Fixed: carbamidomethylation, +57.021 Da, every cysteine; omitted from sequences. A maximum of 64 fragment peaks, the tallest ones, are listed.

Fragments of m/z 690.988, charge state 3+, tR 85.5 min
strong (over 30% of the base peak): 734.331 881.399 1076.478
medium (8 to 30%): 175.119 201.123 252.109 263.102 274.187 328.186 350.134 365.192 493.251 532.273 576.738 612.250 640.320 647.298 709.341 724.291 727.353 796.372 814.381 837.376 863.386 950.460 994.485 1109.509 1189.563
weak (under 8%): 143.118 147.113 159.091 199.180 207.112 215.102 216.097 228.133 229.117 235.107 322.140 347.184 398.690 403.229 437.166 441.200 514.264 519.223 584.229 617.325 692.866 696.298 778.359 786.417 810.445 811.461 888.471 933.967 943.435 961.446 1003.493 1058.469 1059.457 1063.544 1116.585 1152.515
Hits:
  HNIQFSSFDIFSDEEVR as its M+1 isotope [0.90]
Modified residues: none | Monoisotopic mass: 2068.9490 Da | Species: Homo sapiens | Measured neutral mass: 2069.942 Da (M+1 peak) | Order taken from the database: H1-N2
Fragment ions:
175.12,y(1) +R
274.19,y(2) +V
403.23,y(3) +E
532.27,y(4) +E
647.30,y(5) +D
734.33,y(6) +S
881.40,y(7) +F
441.20,y(7)++
994.49,y(8) +I
1109.51,y(9) +D
252.11,b(2) +HN
365.19,b(3) +I
493.25,b(4) +Q
640.32,b(5) +F
727.35,b(6) +S
814.38,b(7) +S
961.45,b(8) +F
1076.48,b(9) +D
1189.56,b(10) +I
514.26,y(4)-H2O
863.39,y(7)-H2O
347.18,b(3)-H2O
709.34,b(6)-H2O
796.37,b(7)-H2O
398.69,b(7)-H2O++
943.44,b(8)-H2O
1058.47,b(9)-H2O
1059.46,b(9)-NH3
201.12,internal DI-CO
207.11,internal FS-CO
228.13,internal NI
229.12,internal DI
235.11,internal FS
263.10,internal FD
322.14,internal FSS
350.13,internal SFD
437.17,internal SSFD

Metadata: The sample is from Homo sapiens. Experimental condition: strain: NB4; material: cells; medium: RPMI-1640; method: label-free nanoLC-MS/MS, Q Exactive, Top10 HCD. Peptides were generated by digestion with trypsin. Method used for fragmentation: HCD.